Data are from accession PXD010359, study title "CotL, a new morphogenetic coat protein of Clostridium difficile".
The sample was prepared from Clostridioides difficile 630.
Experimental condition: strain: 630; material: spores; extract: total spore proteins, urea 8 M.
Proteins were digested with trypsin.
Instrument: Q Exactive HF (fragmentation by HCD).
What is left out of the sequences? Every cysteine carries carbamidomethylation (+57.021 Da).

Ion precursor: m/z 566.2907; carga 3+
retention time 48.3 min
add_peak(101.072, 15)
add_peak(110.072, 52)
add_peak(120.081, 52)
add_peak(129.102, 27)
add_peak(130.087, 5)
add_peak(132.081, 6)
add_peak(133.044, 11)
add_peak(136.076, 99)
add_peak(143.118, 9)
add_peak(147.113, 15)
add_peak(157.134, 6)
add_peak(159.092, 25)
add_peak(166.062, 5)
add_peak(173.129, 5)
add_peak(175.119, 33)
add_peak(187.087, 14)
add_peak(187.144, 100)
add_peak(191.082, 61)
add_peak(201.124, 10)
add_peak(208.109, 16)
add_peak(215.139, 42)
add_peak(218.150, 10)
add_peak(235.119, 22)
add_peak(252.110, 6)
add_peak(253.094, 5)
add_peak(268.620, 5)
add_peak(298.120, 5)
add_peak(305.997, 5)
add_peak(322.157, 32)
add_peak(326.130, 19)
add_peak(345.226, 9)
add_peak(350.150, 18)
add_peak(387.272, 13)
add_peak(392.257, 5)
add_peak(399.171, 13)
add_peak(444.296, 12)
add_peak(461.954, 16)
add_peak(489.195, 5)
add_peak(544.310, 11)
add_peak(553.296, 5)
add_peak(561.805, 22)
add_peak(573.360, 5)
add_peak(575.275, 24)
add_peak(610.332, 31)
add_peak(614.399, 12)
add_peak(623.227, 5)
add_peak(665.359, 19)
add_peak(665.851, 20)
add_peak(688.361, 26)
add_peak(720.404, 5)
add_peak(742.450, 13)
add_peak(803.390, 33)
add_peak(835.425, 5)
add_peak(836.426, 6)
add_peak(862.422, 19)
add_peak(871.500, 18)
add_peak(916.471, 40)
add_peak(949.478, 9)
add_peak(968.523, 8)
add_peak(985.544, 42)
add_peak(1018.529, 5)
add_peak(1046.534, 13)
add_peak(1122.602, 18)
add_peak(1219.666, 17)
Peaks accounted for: 175.119 y(1)+; 387.272 y(3)+; 614.399 y(5)+; 871.500 y(7)+; 985.544 y(8)+; 1122.602 y(9)+; 561.805 y(9)++; 1219.666 y(10)+; 610.332 y(10)++; 350.150 b(2)+; 968.523 y(8)-NH3+; 553.296 y(9)-NH3++; 665.359 y(11)-H2O++; 665.851 y(11)-NH3++; 322.157 a(2)+; 235.119 internal PH; 252.110 internal HN; 101.072 imm Q; 110.072 imm H; 136.076 imm Y; 159.092 imm W
Ranking:
#1 YWQPHNEQNLIVR - high, 99%
Modified residues: none
Chemical formula: C77H113N23O21
Mass error: +1.3 ppm
Explained intensity: 42%
Cleavages seen: 8 of 12
Protein match: 6-phospho-beta-glucosidase (CD630_08180, Q18A15)
Protein positions: 158-170
Residues the ladder does not order: Y1-W2, E7-Q8, N9-L10, I11-V12
Probable co-eluting peptide: TIIDIGGQDAK, charge 2, m/z 565.81; its peaks: 147.113 y(1)+; 215.139 b(2)+; 218.150 y(2)+; 575.275 y(6)+; 688.361 y(7)+; 803.390 y(8)+; 916.471 y(9)+